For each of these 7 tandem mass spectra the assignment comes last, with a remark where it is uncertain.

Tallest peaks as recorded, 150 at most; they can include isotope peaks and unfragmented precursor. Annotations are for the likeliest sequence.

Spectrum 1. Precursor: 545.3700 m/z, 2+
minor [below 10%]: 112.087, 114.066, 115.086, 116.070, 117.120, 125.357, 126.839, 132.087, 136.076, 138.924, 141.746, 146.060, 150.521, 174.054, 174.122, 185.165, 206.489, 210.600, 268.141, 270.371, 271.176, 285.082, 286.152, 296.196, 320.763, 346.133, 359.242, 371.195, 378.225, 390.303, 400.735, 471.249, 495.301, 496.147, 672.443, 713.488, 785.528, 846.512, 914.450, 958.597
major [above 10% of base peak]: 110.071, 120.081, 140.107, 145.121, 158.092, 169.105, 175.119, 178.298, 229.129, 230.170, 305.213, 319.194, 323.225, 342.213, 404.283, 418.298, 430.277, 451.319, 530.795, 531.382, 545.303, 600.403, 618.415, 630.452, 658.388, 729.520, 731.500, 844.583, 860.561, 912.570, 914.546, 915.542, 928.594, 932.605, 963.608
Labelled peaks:
112.087  imm(R-NH3)
158.092  y1-NH3+
175.119  y1+
229.129  y2-NH3+
271.176  y5-H2O++
305.213  intact tag
342.213  y3-NH3+
359.242  y3+
390.303  a1+
418.298  b1+
531.382  b2+
600.403  b3-H2O+
618.415  b3+
672.443  y6+
713.488  b4-H2O+
731.500  b4+
844.583  b5+
Best hit: [+304.2071]-LISLLAR
Chance of being right: 0.75
Other contenders: none
Measured neutral mass: 1088.725 Da

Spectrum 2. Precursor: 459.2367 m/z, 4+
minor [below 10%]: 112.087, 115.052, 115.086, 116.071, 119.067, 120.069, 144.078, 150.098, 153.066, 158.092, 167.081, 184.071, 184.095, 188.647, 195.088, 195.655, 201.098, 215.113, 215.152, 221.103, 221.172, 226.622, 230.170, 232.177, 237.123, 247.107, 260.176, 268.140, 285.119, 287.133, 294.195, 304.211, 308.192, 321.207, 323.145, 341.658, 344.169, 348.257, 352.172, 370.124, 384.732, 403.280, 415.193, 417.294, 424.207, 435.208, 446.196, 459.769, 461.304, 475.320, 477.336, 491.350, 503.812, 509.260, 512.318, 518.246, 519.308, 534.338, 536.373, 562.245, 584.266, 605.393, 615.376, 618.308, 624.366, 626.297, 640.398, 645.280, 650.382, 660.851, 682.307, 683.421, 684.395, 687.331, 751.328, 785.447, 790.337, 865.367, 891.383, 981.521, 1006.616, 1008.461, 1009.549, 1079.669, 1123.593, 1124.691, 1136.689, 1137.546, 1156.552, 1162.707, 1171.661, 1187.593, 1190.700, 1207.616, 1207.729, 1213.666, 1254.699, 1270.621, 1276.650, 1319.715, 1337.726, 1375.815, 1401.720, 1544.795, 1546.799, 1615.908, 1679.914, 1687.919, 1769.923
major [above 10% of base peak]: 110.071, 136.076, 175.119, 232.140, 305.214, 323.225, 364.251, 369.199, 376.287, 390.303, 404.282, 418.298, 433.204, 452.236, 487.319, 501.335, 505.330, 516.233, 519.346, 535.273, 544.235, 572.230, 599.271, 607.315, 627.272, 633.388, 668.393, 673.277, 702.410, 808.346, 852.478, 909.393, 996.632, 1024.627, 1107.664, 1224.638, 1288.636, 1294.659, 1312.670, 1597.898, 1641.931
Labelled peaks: nothing assigned
Best hit: unknown
Measured neutral mass: 1832.918 Da

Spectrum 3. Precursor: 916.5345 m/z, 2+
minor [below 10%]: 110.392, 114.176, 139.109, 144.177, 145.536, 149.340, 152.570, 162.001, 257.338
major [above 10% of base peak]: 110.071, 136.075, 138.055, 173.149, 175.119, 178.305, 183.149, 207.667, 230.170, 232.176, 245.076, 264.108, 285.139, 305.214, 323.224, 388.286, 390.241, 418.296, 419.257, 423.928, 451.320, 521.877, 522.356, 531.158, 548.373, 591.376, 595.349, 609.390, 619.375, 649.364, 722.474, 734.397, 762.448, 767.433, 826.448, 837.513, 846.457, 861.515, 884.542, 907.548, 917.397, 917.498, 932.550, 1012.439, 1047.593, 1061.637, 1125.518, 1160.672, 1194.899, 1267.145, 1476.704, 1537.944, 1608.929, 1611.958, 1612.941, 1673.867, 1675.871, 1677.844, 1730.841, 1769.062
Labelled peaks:
305.214  intact tag
419.257  b2+
451.320  y1+
591.376  y3-H2O+
609.390  y3+
649.364  b4-CH4SO+
722.474  y4+
762.448  b5-CH4SO+
826.448  b5+
861.515  b6-CH4SO+
907.548  y6+
932.550  b7-CH4SO+
Best hit: [+304.2071]-GGM[+15.9949]FLVANLGTK[+304.2071]
Chance of being right: 0.65
Other contenders: none
Measured neutral mass: 1831.054 Da

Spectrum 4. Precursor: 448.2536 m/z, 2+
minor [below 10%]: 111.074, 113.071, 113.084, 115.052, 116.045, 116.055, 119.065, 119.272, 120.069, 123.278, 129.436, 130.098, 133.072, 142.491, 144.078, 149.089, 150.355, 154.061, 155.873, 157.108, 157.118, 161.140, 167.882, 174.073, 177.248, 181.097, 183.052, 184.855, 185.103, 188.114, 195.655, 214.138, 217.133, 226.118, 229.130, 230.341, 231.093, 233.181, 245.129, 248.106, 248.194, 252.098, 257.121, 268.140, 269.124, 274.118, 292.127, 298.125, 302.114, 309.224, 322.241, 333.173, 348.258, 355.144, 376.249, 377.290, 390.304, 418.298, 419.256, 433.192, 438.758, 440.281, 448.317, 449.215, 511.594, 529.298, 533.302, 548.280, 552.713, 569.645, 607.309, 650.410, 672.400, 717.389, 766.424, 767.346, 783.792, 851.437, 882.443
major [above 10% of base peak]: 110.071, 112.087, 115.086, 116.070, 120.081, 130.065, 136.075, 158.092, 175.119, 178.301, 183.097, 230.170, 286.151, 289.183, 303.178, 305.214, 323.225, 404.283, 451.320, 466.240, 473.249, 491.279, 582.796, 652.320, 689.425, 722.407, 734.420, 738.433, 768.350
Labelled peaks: nothing assigned
Best hit: unassigned
Measured neutral mass: 894.493 Da

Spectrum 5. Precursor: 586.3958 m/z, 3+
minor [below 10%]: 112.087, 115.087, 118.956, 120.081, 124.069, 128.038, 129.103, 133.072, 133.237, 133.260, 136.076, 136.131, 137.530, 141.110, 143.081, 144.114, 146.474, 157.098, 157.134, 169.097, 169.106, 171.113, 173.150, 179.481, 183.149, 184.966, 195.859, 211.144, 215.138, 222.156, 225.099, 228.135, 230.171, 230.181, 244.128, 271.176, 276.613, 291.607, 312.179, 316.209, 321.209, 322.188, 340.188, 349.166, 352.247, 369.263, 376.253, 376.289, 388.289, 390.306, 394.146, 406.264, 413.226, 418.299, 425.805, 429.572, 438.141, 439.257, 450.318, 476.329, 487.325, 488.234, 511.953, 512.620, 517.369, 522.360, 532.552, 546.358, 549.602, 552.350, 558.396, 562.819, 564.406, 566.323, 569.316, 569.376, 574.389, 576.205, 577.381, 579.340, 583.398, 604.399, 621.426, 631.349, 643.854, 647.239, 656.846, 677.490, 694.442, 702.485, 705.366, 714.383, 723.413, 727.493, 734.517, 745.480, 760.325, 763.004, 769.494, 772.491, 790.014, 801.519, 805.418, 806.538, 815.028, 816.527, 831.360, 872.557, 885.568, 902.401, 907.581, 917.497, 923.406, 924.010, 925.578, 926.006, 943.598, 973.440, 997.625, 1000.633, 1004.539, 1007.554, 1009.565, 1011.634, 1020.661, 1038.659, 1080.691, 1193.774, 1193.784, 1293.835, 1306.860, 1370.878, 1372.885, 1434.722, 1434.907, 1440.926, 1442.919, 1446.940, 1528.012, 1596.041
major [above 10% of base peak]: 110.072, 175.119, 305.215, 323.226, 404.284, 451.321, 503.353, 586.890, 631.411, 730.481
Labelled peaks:
305.215  intact tag
390.306  a1+
418.299  b1+
425.805  b2++
451.321  y1+
476.329  b3++
564.406  y2+
677.490  y3+
806.538  y4+
907.581  y5+
1080.691  b4+
1193.774  b5+
1306.860  b6+
Best hit: [+304.2071]-LK[+304.2071]TELLK[+304.2071]
Chance of being right: 0.80
Other contenders: none
Measured neutral mass: 1756.166 Da

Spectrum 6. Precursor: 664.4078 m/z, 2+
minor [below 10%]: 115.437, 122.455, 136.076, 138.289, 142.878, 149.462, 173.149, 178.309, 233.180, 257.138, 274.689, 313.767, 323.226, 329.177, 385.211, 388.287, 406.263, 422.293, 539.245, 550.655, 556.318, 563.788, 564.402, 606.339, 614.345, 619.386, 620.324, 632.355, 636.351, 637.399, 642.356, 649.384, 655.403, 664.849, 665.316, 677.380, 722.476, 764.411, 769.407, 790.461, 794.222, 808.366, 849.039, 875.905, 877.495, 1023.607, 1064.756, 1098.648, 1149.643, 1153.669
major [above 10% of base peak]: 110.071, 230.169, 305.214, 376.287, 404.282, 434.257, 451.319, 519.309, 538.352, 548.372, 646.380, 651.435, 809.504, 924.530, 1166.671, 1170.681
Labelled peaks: nothing assigned
Best hit: not identified
Measured neutral mass: 1326.801 Da

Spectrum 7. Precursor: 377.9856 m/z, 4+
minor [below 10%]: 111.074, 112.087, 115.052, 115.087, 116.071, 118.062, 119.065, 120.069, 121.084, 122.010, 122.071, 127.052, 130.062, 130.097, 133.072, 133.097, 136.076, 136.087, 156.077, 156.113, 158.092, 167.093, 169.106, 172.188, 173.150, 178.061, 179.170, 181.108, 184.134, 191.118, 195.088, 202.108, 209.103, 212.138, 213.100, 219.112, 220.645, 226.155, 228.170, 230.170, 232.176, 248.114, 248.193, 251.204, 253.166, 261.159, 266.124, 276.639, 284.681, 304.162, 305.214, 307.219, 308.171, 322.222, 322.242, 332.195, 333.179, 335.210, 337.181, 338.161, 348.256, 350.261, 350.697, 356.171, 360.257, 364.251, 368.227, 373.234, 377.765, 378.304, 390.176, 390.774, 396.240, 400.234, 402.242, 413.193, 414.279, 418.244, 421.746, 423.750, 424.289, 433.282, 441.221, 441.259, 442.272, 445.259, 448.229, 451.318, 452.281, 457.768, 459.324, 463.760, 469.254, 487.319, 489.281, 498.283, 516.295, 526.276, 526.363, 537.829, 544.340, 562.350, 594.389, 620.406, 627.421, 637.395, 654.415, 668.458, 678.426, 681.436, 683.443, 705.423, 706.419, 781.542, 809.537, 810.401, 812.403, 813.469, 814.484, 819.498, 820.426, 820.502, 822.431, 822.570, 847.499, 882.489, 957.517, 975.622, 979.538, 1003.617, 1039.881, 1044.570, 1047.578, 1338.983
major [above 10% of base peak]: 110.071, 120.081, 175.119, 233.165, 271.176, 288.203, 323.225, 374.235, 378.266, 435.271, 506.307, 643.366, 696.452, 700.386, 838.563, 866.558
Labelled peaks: nothing assigned
Best hit: unknown
Measured neutral mass: 1507.913 Da

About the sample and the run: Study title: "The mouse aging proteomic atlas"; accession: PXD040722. The biological source of the sample is Mus musculus. The proteins were cleaved with trypsin. MS/MS acquired on Orbitrap Fusion Lumos.